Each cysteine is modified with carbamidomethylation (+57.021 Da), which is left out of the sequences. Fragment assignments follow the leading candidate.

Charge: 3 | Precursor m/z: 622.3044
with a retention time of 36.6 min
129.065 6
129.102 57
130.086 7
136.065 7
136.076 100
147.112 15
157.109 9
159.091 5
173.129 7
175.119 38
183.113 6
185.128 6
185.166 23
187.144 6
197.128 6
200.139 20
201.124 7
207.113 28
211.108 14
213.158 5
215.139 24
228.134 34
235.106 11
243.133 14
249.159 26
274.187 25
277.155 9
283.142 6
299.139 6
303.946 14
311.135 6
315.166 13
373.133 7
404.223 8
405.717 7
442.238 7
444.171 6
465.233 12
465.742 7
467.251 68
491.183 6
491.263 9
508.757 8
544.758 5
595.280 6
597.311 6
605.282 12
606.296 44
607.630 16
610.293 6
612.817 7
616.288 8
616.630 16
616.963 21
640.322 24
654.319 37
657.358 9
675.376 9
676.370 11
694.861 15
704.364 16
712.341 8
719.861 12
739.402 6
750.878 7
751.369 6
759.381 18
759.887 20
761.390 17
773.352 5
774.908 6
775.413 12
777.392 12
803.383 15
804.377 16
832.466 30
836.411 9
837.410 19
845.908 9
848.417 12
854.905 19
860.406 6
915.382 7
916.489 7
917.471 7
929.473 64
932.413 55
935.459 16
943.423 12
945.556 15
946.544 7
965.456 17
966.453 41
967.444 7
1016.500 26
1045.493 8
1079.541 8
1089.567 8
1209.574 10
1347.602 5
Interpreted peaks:
- 175.119: y1
- 657.358: y4
- 467.251: y6++
- 606.296: y8++
- 712.341: y10++
- 804.377: y12++
- 854.905: y13++
- 442.238: b4
- 654.319: b6
- 932.413: b8
- 1045.493: b9
- 845.908: b13++
- 157.109: y1-H2O
- 640.322: y4-NH3
- 803.383: y5-NH3
- 915.382: b8-NH3
- 616.630: p-NH3+++
- 136.076: imm(Y)
- 616.963: p-NH3+++ 13C
Match: RTPSPDYDLYYYRR, 0.99
Formula: C85H121N23O25; Theoretical neutral mass: 1863.8904 Da; Precursor mass error: +0.5 ppm; Bond coverage: 8 of 13; Taxon: Mus musculus

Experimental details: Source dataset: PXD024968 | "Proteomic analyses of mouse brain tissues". The origin of the sample is Mus musculus. Digested with trypsin. Peptides were fragmented with HCD and the spectra were recorded on Q Exactive HF.